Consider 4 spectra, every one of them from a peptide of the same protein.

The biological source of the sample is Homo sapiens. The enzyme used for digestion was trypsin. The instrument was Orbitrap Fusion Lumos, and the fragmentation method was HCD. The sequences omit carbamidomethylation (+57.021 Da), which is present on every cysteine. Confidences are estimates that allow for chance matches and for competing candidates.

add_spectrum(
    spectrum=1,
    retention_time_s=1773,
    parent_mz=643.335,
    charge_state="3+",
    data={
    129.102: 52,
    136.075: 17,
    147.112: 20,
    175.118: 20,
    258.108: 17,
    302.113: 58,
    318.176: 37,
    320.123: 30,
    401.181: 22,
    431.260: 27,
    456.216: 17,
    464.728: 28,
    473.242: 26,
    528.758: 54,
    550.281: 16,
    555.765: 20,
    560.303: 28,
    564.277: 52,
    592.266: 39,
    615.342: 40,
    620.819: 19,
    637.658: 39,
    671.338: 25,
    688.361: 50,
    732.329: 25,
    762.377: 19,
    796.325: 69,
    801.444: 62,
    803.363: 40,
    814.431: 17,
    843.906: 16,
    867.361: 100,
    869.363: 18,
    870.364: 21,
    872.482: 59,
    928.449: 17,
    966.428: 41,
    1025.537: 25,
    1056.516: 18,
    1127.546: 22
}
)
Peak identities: 129.102 y1-H2O, 136.075 immonium Y, 147.112 y1, 258.108 int(EQ), 318.176 y3, 431.260 y4, 456.216 b7-NH3 2+, 464.728 b7 2+, 528.758 b8 2+, 555.765 b9-NH3 2+, 560.303 y5, 564.277 b9 2+, 620.819 b10 2+, 637.658 precursor-NH3 3+, 688.361 y6, 762.377 y13 2+, 801.444 y7, 843.906 y14 2+, 872.482 y8, 928.449 b7, 1056.516 b8, 1127.546 b9
Best candidate: KIYHEQEQALQELGNK (prob. 0.99)

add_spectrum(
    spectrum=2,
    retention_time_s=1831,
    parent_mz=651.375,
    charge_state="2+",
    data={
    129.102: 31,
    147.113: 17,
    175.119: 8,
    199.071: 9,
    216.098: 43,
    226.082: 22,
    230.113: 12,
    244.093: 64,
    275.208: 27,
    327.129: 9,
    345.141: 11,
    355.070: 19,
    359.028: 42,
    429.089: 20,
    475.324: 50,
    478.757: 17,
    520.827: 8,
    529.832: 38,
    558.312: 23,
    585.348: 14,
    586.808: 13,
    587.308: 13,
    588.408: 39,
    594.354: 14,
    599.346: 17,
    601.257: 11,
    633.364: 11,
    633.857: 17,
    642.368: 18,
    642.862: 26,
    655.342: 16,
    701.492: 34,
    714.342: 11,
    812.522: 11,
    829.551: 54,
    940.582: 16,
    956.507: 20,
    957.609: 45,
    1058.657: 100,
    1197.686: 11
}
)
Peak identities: 129.102 y1-H2O, 147.113 y1, 216.098 a2, 226.082 b2-H2O, 230.113 int(TQ), 244.093 b2, 275.208 y2, 327.129 b3-H2O, 345.141 b3, 475.324 y4, 520.827 y9-H2O 2+, 529.832 y9 2+, 585.348 y10-H2O 2+, 588.408 y5, 594.354 y10 2+, 601.257 b5, 642.368 precursor-H2O 2+, 642.862 precursor-NH3 2+, 701.492 y6, 714.342 b6, 812.522 y7-NH3, 829.551 y7, 940.582 y8-NH3, 957.609 y8, 1058.657 y9
Best candidate: NETQQIISLKK (prob. 0.99)

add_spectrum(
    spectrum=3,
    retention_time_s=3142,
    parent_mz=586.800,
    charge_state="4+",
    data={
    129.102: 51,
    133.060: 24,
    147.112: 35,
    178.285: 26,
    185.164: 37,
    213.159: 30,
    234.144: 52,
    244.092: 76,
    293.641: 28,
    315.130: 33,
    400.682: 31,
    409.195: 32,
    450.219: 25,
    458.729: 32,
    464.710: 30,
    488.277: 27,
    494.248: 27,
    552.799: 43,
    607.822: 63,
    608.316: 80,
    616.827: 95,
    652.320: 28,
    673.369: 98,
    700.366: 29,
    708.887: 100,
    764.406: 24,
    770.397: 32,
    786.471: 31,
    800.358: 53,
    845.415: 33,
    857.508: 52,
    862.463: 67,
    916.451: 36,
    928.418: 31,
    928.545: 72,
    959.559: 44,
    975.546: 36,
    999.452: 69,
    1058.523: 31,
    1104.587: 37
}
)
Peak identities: 129.102 y1-H2O, 147.112 y1, 234.144 y2, 400.682 b6 2+, 450.219 y4, 464.710 b7 2+, 488.277 y9 2+, 552.799 y10 2+, 607.822 y11-H2O 2+, 608.316 y11-NH3 2+, 616.827 y11 2+, 673.369 y12 2+, 708.887 y13 2+, 764.406 y14-NH3 2+, 800.358 b6, 862.463 y8, 928.418 b7, 975.546 y9, 999.452 b8, 1104.587 y10
Best candidate: IYHEQEQALQELGNKLSESK (prob. 0.99)

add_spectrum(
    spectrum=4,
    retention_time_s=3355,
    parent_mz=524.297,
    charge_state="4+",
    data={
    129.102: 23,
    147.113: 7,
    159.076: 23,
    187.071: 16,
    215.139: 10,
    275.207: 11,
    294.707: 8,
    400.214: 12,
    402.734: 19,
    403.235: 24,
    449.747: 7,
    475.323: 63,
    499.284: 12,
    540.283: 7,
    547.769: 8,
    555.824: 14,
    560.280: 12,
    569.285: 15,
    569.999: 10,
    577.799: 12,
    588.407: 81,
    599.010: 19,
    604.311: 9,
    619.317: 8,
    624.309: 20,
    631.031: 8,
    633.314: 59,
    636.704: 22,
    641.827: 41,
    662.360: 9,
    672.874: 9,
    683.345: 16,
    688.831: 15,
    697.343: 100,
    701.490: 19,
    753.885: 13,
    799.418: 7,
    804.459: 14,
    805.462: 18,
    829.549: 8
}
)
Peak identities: 129.102 y1-H2O, 147.113 y1, 159.076 a2, 187.071 b2, 275.207 y2, 294.707 y5 2+, 475.323 y4, 560.280 b10-H2O 2+, 569.285 b10 2+, 569.999 y14 3+, 588.407 y5, 599.010 y15 3+, 619.317 b6-H2O, 624.309 b11-H2O 2+, 633.314 b11 2+, 636.704 y16 3+, 688.831 b12-NH3 2+, 697.343 b12 2+, 701.490 y6, 753.885 b13 2+, 829.549 y7
Best candidate: DALSHLRNETQQIISLKK (prob. 0.99)

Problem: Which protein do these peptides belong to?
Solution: RUN and FYVE domain-containing protein 2 (RUFY2, Q8WXA3).

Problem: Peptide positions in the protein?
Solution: DALSHLRNETQQIISLKK (468-485), NETQQIISLKK (475-485), KIYHEQEQALQELGNK (499-514), IYHEQEQALQELGNKLSESK (500-519).

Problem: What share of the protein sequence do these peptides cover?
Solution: That is 39 of 606 residues, so 6%.